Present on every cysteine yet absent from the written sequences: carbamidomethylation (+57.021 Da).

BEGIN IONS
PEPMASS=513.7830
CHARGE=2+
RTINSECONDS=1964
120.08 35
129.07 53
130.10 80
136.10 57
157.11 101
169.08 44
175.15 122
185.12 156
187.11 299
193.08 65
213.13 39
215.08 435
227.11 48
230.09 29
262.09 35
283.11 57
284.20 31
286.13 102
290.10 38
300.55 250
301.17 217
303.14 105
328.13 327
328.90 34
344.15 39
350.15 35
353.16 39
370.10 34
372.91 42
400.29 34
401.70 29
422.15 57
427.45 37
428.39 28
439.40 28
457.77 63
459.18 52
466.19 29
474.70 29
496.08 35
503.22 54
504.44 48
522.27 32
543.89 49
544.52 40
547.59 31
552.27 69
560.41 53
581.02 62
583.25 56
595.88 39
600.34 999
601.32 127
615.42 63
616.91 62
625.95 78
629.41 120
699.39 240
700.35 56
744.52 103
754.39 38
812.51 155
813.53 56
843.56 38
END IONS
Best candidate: DVIVPAEQR
ID confidence: 0.99
Other contenders: nothing close
Mods: none; Theoretical neutral mass: 1025.5506 Da; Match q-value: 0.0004; Protein: DUF885 domain-containing protein (N4G62_00805, A0ABU5LKV8); Order not shown by the fragments: D1-V2, A6-E7
Ion assignments: {"y1-H2O": 157.11, "y1": 175.15, "a2": 187.11, "b2": 215.08, "y2-NH3": 286.13, "y5(2+)": 300.55, "y2": 303.14, "b3": 328.13, "y4": 503.22, "y5-NH3": 583.25, "y5": 600.34, "y5 isotope": 601.32, "y6": 699.39, "y6 isotope": 700.35, "y7": 812.51, "y7 isotope": 813.53}

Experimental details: The study covers Rhizobium sp. Leaf68 and Sphingomonas sp. Leaf257. Digested with trypsin. Instrument used: Orbitrap Fusion. Fragmentation used: HCD. Expect fragment mass errors of up to 0.5 m/z.